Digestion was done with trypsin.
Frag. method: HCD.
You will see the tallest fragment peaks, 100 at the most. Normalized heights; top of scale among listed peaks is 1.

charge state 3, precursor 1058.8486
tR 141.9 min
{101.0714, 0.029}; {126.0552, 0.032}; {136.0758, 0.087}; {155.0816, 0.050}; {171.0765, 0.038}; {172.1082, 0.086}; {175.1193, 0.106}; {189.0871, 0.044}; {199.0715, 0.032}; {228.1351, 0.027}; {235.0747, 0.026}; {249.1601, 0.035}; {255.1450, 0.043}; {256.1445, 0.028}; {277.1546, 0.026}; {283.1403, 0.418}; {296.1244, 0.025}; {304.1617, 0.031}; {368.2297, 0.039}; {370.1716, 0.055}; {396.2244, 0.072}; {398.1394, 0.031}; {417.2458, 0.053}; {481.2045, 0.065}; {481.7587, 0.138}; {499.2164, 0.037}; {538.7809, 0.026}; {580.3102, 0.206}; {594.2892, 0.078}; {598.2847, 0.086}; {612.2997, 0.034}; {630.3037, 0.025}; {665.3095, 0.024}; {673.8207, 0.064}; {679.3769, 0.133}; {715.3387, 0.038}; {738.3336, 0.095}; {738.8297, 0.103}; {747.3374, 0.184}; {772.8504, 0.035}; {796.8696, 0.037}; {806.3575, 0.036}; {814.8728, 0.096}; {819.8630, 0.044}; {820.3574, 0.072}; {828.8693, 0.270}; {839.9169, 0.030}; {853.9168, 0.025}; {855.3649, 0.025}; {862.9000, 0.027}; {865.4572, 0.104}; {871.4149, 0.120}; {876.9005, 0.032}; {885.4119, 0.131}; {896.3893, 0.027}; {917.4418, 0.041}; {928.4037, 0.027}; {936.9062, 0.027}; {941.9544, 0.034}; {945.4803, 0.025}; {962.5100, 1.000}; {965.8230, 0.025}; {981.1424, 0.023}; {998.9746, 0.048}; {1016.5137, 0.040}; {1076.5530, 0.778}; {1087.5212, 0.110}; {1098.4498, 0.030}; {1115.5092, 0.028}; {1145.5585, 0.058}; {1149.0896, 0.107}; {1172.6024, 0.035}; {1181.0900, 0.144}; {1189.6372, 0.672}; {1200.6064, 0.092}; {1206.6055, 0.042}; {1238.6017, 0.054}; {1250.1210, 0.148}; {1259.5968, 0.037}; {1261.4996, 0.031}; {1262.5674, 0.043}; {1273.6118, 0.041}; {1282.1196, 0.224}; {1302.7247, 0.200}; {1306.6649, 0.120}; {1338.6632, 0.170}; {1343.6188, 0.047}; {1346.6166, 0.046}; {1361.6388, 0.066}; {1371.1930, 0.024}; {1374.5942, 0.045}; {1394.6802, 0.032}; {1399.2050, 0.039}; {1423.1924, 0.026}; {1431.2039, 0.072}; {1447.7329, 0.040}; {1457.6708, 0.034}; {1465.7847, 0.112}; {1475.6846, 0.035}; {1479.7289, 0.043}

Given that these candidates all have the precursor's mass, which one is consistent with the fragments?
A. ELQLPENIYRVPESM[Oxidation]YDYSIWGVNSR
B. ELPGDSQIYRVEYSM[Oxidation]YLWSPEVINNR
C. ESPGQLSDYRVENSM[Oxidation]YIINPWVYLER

C fits best. Compare the matched b and y ions: 1 for A, 1 for B and 24 for C.

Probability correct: 99%
Fragment assignments: 175.1193 (y1), 304.1617 (y2), 417.2458 (y3), 580.3102 (y4), 679.3769 (y5), 865.4572 (y6), 962.5100 (y7), 481.7587 (y7²⁺), 1076.5530 (y8), 538.7809 (y8²⁺), 1189.6372 (y9), 1302.7247 (y10), 1465.7847 (y11), 1181.0900 (y18²⁺), 1238.6017 (y19²⁺), 1282.1196 (y20²⁺), 1338.6632 (y21²⁺), 1431.2039 (y23²⁺), 1479.7289 (y24²⁺), 499.2164 (b5), 612.2997 (b6), 1361.6388 (b12), 1475.6846 (b13), 936.9062 (b16²⁺), 945.4803 (y7-NH3), 1172.6024 (y9-NH3), 1149.0896 (y18-CH4SO²⁺), 1206.6055 (y19-CH4SO²⁺), 1250.1210 (y20-CH4SO²⁺), 1273.6118 (y20-NH3²⁺), 1306.6649 (y21-CH4SO²⁺), 1399.2050 (y23-CH4SO²⁺), 1447.7329 (y24-CH4SO²⁺), 199.0715 (b2-H2O), 296.1244 (b3-H2O), 481.2045 (b5-H2O), 594.2892 (b6-H2O), 1115.5092 (b10-H2O), 1343.6188 (b12-H2O), 1457.6708 (b13-H2O), 772.8504 (b14-H2O²⁺), 189.0871 (a2), 155.0816 (internal-PG), 228.1351 (internal-IN), 235.0747 (internal-SM[Oxidation]), 249.1601 (internal-YI-CO), 277.1546 (internal-YI), 283.1403 (internal-PGQ), 370.1716 (internal-SPGQ), 396.2244 (internal-PGQL), 398.1394 (internal-SM[Oxidation]Y), 598.2847 (internal-PGQLSD), 101.0714 (imm(Q)), 136.0758 (imm(Y))